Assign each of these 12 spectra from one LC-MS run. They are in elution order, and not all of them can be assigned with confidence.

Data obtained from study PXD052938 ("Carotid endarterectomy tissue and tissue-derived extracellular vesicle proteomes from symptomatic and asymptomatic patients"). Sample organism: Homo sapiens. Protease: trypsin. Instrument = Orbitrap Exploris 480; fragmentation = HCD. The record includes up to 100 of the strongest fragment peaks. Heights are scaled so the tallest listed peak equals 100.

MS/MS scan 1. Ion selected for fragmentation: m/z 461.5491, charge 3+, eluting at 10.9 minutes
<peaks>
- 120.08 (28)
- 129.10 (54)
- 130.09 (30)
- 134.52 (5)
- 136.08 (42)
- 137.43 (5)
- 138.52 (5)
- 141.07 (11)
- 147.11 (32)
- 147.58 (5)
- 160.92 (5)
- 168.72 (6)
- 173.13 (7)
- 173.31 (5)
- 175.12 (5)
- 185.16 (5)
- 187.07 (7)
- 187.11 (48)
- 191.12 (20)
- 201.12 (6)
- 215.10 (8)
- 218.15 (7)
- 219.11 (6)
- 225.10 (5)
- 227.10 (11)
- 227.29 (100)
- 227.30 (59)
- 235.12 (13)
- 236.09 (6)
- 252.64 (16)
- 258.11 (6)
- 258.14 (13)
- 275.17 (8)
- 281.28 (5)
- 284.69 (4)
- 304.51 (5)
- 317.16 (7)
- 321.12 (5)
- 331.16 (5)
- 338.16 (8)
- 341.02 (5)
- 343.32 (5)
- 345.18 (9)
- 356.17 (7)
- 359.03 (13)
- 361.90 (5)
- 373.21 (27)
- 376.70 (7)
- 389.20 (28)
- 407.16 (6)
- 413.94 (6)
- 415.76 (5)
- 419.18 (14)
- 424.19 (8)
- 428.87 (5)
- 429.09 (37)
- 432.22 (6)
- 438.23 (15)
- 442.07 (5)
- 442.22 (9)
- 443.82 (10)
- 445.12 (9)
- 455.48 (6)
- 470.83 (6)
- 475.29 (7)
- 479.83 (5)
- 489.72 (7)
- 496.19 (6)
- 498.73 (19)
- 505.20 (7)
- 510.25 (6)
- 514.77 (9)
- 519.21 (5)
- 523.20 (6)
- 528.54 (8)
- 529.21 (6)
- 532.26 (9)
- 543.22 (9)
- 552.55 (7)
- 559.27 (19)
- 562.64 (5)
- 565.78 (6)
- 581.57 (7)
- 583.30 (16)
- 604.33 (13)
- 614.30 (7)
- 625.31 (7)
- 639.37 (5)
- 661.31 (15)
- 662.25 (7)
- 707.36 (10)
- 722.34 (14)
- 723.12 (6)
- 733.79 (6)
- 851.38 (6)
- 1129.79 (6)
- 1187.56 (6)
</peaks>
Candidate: HHSGLEYADPEK (very strong)
PTMs: none; Intensity explained: 28%; Species: Homo sapiens
Labelled peaks: {"y1": 147.11, "y3": 373.21, "y3^2+": 187.11, "y5": 559.27, "y6": 722.34, "y7": 851.38, "b4": 419.18, "b5": 532.26, "b6": 661.31, "b6^2+": 331.16, "y1-H2O": 129.10, "y1-NH3": 130.09, "y2-H2O": 258.14, "imm Y": 136.08}

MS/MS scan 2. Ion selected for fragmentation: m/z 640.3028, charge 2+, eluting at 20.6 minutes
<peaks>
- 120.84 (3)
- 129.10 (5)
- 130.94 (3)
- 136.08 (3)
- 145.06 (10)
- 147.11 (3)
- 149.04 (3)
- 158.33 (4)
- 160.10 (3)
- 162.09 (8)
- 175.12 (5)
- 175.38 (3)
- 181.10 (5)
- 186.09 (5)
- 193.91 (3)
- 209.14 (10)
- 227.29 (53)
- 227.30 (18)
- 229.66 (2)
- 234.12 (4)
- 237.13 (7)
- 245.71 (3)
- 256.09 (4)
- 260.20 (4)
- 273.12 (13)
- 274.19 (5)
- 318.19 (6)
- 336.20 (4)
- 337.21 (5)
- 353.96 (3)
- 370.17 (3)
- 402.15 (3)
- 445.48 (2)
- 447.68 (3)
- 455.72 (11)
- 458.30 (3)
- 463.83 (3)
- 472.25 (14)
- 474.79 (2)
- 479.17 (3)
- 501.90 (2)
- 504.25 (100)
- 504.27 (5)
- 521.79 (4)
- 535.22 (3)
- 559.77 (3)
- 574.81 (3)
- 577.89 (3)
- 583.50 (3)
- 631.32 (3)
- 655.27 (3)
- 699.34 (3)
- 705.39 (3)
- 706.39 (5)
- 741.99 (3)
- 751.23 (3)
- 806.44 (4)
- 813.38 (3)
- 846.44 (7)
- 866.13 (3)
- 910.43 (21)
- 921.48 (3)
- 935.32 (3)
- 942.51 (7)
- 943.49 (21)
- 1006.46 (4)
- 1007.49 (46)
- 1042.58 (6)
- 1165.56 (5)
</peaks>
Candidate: SGQPPNYEM(+15.99)LK (very strong)
PTMs: oxidation on M9; Intensity explained: 52%
Labelled peaks: {"y1": 147.11, "y2": 260.20, "y5": 699.34, "y6": 813.38, "y7": 910.43, "y7^2+": 455.72, "y8": 1007.49, "y8^2+": 504.25, "b2": 145.06, "b3": 273.12, "b4": 370.17, "y1-H2O": 129.10, "y7-CH4SO": 846.44, "y8-CH4SO": 943.49, "y8-CH4SO^2+": 472.25, "b3-NH3": 256.09, "internal GQ": 186.09, "imm Y": 136.08}

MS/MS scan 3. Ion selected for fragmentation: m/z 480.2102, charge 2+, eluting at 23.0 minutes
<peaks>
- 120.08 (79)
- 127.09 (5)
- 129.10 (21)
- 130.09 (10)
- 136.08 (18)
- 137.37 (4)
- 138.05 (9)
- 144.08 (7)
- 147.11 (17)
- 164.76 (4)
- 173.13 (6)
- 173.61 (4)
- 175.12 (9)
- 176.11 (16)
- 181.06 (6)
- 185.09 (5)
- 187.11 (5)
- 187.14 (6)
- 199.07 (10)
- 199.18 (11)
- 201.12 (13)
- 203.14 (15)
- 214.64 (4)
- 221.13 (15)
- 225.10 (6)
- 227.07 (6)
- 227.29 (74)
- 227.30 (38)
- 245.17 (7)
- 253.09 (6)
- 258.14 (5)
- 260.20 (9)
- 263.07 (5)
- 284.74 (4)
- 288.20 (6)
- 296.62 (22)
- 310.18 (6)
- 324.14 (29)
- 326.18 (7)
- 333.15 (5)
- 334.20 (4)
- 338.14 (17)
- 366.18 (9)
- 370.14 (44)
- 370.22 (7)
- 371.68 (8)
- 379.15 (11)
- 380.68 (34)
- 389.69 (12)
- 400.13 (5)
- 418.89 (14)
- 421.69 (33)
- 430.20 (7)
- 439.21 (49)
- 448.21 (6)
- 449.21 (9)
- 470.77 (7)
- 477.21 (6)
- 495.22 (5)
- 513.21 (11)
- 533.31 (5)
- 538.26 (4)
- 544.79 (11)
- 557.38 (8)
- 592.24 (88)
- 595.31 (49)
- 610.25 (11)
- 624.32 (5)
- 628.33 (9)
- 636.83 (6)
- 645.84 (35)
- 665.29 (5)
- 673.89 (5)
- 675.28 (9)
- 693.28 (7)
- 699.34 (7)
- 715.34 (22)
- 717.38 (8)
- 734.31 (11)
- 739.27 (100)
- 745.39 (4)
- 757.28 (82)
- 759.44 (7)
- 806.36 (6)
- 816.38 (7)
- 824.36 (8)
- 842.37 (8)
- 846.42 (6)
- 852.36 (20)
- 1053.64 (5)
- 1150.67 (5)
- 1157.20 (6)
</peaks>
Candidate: EDLHDM(+15.99)LA (strong)
PTMs: oxidation on M6; Intensity explained: 34%
Labelled peaks: {"y2": 203.14, "y6": 715.34, "b4": 495.22, "b5": 610.25, "b6": 757.28, "b6^2+": 379.15, "y5-CH4SO": 538.26, "b2-H2O": 227.07, "b4-H2O": 477.21, "b5-H2O": 592.24, "b5-H2O^2+": 296.62, "b6-CH4SO": 693.28, "b6-H2O": 739.27, "b6-H2O^2+": 370.14, "b7-H2O": 852.36, "p-CH4SO^2+": 448.21, "internal DLH": 366.18, "internal HDM(+15.99)": 400.13, "internal LHDM(+15.99)": 513.21}

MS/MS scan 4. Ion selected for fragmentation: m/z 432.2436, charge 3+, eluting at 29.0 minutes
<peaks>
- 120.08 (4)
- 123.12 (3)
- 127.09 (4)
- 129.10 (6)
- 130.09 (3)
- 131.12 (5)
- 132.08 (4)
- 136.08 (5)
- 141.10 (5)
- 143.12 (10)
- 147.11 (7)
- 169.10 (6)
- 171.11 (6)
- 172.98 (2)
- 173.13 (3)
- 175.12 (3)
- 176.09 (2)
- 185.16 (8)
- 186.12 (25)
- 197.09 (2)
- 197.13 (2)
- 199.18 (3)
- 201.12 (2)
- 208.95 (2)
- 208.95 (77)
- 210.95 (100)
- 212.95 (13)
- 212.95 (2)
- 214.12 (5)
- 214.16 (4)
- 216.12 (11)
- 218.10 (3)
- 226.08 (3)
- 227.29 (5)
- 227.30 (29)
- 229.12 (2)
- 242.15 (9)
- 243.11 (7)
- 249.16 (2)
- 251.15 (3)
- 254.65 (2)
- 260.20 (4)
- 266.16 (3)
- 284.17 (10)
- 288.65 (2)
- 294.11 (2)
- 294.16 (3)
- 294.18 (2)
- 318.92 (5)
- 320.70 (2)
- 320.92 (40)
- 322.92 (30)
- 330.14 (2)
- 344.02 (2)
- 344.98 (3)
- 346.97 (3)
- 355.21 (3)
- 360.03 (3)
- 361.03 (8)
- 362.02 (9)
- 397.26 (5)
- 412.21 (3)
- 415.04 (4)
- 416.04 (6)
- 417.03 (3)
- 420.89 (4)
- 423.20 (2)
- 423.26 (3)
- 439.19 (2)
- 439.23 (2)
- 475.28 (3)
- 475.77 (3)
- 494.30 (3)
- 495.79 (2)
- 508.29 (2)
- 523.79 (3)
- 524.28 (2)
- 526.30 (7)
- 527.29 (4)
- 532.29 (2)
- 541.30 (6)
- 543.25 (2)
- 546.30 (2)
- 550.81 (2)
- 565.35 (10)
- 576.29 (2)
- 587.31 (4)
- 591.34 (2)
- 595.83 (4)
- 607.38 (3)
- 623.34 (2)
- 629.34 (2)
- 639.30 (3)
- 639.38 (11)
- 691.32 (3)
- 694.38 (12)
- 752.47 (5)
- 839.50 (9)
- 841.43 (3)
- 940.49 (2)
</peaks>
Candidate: LQIVEM(+15.99)PLAHK (weak)
Labelled peaks: {"y1": 147.11, "y2": 284.17, "y3": 355.21, "y5": 565.35, "y7": 841.43, "y8": 940.49, "y9^2+": 527.29, "b2": 242.15, "y1-H2O": 129.10, "y1-NH3": 130.09, "y2-H2O": 266.16, "y7-H2O^2+": 412.21, "a2": 214.16}

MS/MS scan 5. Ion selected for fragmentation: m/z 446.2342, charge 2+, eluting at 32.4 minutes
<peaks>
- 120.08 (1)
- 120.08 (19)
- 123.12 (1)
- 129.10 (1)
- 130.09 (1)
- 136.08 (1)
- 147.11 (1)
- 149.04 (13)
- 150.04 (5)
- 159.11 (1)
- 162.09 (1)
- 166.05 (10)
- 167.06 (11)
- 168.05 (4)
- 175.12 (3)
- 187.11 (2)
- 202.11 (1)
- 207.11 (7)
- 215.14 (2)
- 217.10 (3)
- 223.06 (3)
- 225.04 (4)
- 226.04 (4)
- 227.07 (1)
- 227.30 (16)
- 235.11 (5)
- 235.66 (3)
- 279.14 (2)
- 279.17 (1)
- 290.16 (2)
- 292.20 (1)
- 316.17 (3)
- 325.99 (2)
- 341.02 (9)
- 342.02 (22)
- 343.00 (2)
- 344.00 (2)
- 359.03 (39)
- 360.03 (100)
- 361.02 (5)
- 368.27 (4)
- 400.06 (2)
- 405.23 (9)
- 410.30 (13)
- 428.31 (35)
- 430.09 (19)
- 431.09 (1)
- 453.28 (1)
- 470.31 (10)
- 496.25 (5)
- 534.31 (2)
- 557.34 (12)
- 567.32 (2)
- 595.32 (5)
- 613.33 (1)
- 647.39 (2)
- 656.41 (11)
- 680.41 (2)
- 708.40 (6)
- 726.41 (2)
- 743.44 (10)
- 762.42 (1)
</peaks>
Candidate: EDLRVLM(+15.99) (strong)
PTMs: oxidation on M7; Intensity explained: 11%; Species: Homo sapiens
Labelled peaks: {"y1": 166.05, "y2": 279.14, "y4": 534.31, "y5": 647.39, "y6": 762.42, "b5": 613.33, "b6": 726.41, "y2-CH4SO": 215.14, "y4-CH4SO": 470.31, "b2-H2O": 227.07, "b4-H2O": 496.25, "b5-H2O": 595.32, "b6-H2O": 708.40}

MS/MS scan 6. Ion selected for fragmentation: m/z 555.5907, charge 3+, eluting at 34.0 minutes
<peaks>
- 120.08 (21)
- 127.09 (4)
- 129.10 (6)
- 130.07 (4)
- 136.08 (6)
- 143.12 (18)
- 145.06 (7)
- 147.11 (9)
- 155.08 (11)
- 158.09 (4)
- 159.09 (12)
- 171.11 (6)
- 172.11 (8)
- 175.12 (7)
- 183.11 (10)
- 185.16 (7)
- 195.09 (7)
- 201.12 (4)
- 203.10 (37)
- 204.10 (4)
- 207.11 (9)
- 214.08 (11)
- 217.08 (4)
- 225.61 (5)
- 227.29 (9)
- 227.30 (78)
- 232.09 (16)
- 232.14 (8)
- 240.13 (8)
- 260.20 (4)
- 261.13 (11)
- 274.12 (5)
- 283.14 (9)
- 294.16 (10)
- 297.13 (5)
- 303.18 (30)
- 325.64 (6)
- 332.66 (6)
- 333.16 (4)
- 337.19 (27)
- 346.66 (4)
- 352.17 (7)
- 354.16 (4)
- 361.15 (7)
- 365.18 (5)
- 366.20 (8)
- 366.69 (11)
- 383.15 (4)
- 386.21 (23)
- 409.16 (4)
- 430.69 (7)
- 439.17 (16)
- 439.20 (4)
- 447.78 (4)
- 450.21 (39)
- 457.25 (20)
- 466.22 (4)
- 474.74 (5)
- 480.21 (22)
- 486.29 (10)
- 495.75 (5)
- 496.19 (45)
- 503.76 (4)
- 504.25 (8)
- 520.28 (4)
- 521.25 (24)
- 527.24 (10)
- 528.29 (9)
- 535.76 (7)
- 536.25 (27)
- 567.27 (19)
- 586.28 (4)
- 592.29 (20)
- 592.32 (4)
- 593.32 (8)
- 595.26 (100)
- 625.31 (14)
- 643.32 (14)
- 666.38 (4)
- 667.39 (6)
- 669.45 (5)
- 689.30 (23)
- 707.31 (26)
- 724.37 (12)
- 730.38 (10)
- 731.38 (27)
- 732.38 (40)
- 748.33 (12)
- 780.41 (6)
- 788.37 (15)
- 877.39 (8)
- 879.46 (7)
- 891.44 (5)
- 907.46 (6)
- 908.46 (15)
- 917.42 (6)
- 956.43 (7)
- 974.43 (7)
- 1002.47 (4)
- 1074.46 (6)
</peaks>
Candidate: unassigned

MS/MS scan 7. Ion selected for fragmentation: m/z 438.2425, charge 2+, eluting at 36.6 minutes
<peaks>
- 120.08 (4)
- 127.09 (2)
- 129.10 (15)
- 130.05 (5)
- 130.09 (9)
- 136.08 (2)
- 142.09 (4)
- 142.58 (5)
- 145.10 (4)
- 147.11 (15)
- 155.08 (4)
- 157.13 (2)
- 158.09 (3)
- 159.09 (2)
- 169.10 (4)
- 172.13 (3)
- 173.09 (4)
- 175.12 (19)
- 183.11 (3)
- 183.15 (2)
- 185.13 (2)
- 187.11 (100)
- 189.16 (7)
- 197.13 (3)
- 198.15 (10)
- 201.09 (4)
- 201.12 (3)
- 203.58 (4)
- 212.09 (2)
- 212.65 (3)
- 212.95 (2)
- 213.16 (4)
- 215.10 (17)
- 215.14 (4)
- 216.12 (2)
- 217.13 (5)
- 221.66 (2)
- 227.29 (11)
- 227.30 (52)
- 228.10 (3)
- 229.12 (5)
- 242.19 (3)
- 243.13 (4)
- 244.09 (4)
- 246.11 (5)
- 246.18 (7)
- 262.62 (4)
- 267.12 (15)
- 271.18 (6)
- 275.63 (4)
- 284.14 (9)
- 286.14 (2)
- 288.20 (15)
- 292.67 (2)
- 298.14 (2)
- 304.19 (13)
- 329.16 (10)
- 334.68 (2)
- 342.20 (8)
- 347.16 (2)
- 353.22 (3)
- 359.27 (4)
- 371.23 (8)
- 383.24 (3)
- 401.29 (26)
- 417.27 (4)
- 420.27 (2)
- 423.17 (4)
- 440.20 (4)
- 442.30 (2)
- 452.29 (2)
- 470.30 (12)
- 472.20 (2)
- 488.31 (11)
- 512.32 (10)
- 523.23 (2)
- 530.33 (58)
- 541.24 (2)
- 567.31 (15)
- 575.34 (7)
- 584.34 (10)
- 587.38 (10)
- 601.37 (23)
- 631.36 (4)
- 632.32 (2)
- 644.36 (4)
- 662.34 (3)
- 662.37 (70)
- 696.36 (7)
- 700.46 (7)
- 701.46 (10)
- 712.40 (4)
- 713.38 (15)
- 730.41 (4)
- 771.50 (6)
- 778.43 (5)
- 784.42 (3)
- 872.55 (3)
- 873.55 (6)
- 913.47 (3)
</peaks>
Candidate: PFTFHVK (moderate)
Labelled peaks: {"y1": 147.11, "y2": 246.18, "y3": 383.24, "y5": 631.36, "y6": 778.43, "y1-H2O": 129.10, "y1-NH3": 130.09, "a2": 217.13, "imm F": 120.08}

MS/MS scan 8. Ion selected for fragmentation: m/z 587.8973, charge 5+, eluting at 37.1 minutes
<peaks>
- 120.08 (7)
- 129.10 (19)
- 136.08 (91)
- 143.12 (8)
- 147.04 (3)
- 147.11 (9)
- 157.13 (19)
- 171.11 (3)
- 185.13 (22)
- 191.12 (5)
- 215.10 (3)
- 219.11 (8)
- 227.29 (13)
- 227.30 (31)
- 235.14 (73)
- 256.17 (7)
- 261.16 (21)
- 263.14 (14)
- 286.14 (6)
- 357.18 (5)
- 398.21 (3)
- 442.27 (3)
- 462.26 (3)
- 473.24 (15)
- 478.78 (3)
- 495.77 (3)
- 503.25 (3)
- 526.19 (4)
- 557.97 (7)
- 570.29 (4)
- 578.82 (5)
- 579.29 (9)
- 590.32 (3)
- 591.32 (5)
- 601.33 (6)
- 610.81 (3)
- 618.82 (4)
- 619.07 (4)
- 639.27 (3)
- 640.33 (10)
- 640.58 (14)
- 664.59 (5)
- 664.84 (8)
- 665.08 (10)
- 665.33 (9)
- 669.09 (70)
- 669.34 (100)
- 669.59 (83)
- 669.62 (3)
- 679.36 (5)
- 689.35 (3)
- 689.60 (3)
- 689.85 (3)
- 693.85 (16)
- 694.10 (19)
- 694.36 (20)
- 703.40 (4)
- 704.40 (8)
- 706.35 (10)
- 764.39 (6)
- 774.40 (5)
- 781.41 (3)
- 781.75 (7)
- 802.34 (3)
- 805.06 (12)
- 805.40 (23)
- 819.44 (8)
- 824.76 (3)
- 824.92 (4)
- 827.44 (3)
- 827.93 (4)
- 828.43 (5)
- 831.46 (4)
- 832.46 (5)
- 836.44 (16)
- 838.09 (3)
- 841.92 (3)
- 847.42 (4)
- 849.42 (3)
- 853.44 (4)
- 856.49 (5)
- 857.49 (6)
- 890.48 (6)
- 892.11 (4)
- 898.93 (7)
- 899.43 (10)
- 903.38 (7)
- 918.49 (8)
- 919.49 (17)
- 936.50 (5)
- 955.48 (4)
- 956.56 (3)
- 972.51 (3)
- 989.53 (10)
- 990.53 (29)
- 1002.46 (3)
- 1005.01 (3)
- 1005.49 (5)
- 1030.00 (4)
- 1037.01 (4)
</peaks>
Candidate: YVDSEGHLYTVPIREQGNIYKPN(+0.98)NK (strong)
PTMs: deamidation on N23; Intensity explained: 27%; Species: Homo sapiens
Labelled peaks: {"y1": 147.11, "y2": 261.16, "y4": 473.24, "y5": 601.33, "y6": 764.39, "y14^2+": 836.44, "y14^3+": 557.97, "y16^2+": 936.50, "y20^3+": 781.41, "y22^3+": 853.44, "b2": 263.14, "b18^2+": 1030.00, "y1-H2O": 129.10, "y14-H2O^2+": 827.44, "y14-NH3^2+": 827.93, "a2": 235.14, "imm Y": 136.08, "y20^3+ iso1": 781.75, "y14-NH3^2+ iso1": 828.43}

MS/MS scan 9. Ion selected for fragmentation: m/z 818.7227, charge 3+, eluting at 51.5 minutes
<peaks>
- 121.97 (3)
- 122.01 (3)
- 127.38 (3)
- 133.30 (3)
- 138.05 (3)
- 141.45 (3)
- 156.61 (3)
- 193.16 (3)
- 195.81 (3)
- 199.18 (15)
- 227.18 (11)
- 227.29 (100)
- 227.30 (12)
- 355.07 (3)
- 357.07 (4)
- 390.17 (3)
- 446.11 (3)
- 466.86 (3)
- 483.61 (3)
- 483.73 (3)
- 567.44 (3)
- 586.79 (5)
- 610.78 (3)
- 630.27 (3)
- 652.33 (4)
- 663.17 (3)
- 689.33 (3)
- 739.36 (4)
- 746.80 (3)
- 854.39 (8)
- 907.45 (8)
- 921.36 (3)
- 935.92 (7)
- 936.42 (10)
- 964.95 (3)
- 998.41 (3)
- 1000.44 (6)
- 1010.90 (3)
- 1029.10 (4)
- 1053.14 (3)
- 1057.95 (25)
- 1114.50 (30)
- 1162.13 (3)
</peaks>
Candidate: LLIDEYYNEEGLQN(+0.98)GEGQRGR (moderate) / LLIDEYYNEEGLQ(+0.98)NGEGQRGR (very weak) / LLIDEYYNEEGLQNGEGQ(+0.98)RGR (very weak)
Too few site-determining ions to place the modification firmly.
Species: Homo sapiens
Labelled peaks for the leading candidate: {"y11^2+": 586.79, "y15^2+": 854.39, "y16^2+": 935.92, "y17^2+": 1000.44, "y18^2+": 1057.95, "y19^2+": 1114.50, "b2": 227.18, "a2": 199.18, "y16^2+ iso1": 936.42}

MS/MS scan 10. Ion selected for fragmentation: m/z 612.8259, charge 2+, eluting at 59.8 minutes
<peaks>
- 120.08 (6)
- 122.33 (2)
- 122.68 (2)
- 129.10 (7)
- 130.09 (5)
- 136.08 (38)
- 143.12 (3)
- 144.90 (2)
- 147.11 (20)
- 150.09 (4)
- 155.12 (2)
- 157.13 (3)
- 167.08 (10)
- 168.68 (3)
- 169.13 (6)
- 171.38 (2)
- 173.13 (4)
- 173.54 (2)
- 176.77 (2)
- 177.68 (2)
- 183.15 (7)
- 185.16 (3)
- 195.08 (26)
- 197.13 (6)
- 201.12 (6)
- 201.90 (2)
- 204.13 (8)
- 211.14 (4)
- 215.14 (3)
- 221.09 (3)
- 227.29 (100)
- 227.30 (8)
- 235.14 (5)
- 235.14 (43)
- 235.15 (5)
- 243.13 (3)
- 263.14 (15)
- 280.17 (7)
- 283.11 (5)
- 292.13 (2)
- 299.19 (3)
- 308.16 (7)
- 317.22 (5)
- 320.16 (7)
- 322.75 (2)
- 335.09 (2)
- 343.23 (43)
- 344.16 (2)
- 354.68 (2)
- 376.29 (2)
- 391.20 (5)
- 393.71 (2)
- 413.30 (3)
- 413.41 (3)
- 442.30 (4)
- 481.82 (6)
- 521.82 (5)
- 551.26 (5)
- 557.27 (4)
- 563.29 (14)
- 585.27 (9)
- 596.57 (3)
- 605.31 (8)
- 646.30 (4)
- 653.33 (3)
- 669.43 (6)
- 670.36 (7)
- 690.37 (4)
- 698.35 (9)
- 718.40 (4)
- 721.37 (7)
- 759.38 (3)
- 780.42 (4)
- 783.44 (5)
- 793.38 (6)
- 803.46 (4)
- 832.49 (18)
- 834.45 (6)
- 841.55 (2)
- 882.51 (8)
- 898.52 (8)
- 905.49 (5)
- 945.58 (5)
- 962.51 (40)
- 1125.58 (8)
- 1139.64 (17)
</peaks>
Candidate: VYGALMWSLGK (weak) / VYGALM(+15.99)WALGK (very weak)
Labelled peaks for the leading candidate: {"y1": 147.11, "y2": 204.13, "y3": 317.22, "y6": 721.37, "y7": 834.45, "y8": 905.49, "y9": 962.51, "y10": 1125.58, "y10^2+": 563.29, "b2": 263.14, "b3": 320.16, "b4": 391.20, "y1-H2O": 129.10, "y1-NH3": 130.09, "a2": 235.14, "internal YGA": 292.13, "imm Y": 136.08}

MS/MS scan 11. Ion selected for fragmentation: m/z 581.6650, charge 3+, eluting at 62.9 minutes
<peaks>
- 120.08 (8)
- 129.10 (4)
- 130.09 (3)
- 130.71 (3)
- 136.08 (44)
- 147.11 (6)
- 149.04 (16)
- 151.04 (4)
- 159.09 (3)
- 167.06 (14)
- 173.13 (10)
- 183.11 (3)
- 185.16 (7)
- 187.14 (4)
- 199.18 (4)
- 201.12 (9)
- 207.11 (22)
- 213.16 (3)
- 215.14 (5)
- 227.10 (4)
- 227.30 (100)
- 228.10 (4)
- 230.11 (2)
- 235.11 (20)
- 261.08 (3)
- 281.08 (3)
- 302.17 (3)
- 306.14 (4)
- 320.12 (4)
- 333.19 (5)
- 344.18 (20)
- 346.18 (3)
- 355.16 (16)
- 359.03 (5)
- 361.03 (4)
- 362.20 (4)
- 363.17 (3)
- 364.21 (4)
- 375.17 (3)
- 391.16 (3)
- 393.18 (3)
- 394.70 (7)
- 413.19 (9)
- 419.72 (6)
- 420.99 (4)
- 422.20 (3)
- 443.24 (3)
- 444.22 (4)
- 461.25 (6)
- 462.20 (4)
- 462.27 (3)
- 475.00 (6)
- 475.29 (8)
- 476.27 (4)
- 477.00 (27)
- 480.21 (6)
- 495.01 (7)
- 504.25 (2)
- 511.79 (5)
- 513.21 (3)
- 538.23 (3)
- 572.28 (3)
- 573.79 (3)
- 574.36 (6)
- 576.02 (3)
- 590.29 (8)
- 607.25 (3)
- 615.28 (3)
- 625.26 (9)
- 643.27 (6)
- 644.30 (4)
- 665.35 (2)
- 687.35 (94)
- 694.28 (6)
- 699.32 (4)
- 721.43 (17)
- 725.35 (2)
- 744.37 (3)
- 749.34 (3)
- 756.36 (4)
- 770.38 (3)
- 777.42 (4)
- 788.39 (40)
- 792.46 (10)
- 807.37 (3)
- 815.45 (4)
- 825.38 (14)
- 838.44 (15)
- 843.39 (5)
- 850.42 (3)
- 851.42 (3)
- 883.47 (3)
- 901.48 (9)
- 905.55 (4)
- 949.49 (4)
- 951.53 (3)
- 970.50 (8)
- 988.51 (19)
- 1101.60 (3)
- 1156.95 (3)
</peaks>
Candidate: LDQRVPQ(+0.98)IAFVITGGK (weak) / LDQ(+0.98)RVPQIAFVITGGK (very weak)
Too few site-determining ions to place the modification firmly.
Species: Homo sapiens
Labelled peaks for the leading candidate: {"y1": 147.11, "y4": 362.20, "y5": 475.29, "y6": 574.36, "y7": 721.43, "y8": 792.46, "y9": 905.55, "y15^2+": 815.45, "b7": 838.44, "b7^2+": 419.72, "b8": 951.53, "b8^2+": 476.27, "b9^2+": 511.79, "y1-H2O": 129.10, "y1-NH3": 130.09, "a2": 201.12, "imm F": 120.08}

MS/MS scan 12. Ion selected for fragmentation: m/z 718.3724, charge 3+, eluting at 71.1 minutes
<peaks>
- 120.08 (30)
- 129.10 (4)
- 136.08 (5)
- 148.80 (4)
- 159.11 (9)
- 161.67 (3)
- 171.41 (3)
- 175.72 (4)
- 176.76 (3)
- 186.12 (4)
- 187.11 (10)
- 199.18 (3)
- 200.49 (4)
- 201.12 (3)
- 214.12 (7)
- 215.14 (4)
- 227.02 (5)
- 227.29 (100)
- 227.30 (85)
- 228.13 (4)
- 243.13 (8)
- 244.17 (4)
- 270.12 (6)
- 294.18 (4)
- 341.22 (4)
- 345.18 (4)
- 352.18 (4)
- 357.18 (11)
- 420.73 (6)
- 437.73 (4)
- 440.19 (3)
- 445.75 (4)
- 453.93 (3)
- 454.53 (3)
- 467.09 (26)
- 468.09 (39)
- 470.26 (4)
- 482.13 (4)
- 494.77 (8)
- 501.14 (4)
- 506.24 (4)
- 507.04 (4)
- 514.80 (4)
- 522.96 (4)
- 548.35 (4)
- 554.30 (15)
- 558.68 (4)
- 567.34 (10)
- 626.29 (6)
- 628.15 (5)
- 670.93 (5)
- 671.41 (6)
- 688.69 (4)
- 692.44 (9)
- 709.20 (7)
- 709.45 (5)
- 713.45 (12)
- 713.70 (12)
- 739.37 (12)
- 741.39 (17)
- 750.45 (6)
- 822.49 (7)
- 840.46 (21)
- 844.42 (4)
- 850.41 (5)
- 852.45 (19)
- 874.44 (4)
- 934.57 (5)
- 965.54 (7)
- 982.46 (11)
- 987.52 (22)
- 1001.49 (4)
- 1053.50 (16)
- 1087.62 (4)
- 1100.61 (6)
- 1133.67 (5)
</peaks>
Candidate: ERNDLIVFLADQNAPYFK (strong)
PTMs: none; Intensity explained: 23%; Species: Homo sapiens
Labelled peaks: {"y2": 294.18, "y4": 554.30, "y6": 739.37, "y8": 982.46, "y9": 1053.50, "b6": 741.39, "b7": 840.46, "b7^2+": 420.73, "b8": 987.52, "b9": 1100.61, "y1-H2O": 129.10, "y7-NH3": 850.41, "imm F": 120.08, "imm Y": 136.08}